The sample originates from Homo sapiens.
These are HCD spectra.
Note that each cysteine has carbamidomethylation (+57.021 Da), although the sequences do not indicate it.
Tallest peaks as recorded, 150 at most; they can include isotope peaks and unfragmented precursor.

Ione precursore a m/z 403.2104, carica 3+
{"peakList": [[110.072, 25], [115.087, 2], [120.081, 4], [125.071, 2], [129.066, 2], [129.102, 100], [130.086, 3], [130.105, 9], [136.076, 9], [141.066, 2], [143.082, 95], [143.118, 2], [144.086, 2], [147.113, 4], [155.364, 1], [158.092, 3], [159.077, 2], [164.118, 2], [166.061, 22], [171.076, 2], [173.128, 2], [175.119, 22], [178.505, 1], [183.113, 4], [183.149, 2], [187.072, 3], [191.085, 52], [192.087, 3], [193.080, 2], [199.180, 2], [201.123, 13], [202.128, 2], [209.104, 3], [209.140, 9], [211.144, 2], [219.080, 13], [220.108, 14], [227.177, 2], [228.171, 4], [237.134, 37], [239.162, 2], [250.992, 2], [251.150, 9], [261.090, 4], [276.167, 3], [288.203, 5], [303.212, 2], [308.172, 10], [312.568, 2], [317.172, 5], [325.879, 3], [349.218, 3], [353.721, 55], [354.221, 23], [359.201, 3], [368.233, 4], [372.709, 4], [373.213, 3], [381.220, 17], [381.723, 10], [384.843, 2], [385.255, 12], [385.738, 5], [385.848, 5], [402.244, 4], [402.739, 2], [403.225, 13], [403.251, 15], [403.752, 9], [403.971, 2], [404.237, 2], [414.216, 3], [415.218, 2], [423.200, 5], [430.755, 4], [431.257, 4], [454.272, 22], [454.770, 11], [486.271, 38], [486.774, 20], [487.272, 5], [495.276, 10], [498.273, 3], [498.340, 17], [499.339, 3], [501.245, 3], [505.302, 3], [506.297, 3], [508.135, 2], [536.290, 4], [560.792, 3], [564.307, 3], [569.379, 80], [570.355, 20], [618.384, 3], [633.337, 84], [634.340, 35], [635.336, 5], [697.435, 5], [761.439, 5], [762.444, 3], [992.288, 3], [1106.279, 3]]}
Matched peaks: y1 = 175.119 | y2 = 276.167 | y3 = 423.200 | y4 = 536.290 | y5 = 633.337 | y5 2+ = 317.172 | y6 = 761.439 | y6 2+ = 381.220 | y7 2+ = 430.755 | y8 2+ = 495.276 | y9 2+ = 560.792 | b2 = 219.080 | y1-NH3 = 158.092 | y5-H2O 2+ = 308.172 | y6-CH4SO = 697.435 | y6-NH3 2+ = 372.709 | y8-H2O 2+ = 486.271 | a2 = 191.085 | a2 M+1 = 192.087 | y6-NH3 2+ M+1 = 373.213 | y6 2+ M+1 = 381.723 | y7 2+ M+1 = 431.257 | y8-H2O 2+ M+1 = 486.774 | y8-H2O 2+ M+2 = 487.272 | y5 M+1 = 634.340 | y6 M+1 = 762.444
Best hit: SMEVKPIM[+15.9949]TR
Probability: 0.99
PTMs: oxidation on M8; Elemental formula: C50H90N14O16S2; Calculated mass: 1206.6101 Da; Protein's organism: Homo sapiens; Neutral mass: 1206.609 Da